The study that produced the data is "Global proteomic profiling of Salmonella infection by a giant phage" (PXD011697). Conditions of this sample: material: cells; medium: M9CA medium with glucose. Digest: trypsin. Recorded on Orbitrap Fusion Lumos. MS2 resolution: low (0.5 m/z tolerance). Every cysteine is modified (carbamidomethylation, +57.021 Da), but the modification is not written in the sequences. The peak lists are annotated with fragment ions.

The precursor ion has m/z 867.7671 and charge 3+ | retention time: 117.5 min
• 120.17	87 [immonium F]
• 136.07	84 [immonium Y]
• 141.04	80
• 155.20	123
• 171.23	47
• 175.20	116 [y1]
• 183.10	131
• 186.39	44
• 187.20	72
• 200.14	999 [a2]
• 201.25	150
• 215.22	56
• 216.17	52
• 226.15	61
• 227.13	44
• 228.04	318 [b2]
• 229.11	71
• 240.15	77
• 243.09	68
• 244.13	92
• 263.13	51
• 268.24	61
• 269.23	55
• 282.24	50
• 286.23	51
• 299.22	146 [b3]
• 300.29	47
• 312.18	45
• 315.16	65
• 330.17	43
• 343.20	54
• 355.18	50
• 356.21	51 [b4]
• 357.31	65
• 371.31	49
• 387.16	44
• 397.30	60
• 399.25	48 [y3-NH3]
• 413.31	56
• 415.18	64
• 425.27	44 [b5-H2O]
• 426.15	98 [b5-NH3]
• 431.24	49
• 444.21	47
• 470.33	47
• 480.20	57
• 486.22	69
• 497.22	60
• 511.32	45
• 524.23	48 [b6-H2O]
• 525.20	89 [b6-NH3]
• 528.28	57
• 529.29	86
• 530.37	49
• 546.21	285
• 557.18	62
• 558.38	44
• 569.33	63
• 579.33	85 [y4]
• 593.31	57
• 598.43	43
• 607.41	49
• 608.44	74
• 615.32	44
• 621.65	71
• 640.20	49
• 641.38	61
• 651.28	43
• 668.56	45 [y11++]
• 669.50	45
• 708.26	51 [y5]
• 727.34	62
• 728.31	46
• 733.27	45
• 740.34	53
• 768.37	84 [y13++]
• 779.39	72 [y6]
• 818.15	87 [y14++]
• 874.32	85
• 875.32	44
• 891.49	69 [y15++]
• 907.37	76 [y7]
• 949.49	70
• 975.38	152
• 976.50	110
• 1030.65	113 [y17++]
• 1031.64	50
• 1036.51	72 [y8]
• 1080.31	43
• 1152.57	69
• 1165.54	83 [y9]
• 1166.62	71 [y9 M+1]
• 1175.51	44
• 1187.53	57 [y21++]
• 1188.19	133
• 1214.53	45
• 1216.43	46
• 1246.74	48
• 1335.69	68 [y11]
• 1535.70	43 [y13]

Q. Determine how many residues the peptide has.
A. 23 residues in total.

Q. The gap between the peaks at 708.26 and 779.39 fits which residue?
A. That is a gap of 71.13, so it matches alanine (A) (residue mass 71.04).

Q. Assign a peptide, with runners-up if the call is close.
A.
#1 NIAGSVYDFVAEGIEEQAEYLKR, probability 99%

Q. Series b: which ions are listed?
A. b2, b3 and b4.

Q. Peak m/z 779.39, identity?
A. For m/z 779.39, the assignment is y6: the last 6 residues (AEYLKR), charge 1+.

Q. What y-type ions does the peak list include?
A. y1, y4, y5, y6, y7, y8, y9, y11, y13, y14, y15, y17 and y21.

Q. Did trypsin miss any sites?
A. After K22; 1 in total.